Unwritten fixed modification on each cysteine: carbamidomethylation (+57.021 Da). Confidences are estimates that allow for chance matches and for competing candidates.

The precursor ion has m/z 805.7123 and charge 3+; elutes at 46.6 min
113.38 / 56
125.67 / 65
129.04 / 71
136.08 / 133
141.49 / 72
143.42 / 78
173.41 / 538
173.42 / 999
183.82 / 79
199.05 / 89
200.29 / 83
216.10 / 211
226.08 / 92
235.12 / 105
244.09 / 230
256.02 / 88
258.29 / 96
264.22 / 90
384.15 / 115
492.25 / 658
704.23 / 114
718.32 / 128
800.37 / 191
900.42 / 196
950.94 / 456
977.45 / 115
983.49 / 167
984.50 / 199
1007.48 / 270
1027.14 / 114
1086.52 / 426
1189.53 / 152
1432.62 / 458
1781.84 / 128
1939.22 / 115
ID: NEGTITTSENRGGDPHSEAPFAK
Probability correct: 90%
Monoisotopic mass: 2414.1098 Da
Mass error: +2.2 ppm
Share of listed intensity explained: 50%
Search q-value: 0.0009
From protein: Nesprin-2 (SYNE2, Q8WXH0)
Measured neutral mass: 2414.115 Da
Stretches of unproven order: N1-E2, G3-T4, T7-D14, P15-K23
Fragment matches: 216.10 [a2] | 226.08 [b2-H2O] | 235.12 [internal PH] | 244.09 [b2] | 384.15 [b4-H2O] | 492.25 [y9^2] | 900.42 [y17^2] | 950.94 [y18^2] | 983.49 [y9] | 984.50 [y9 isotope] | 1007.48 [y19^2] | 1086.52 [y21^2] | 1432.62 [b14]

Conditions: Organism of origin: Homo sapiens. The study maps metabolic rewiring during human neocortical development, following neocortex-derived neuroepithelial stem cells as they differentiate into neurons over four months with quantitative proteomics. Findings were checked in cerebro-cortical organoids and in a microdissected human neocortical specimen. The digest was prepared with trypsin. Run on Orbitrap Fusion, fragmented with HCD.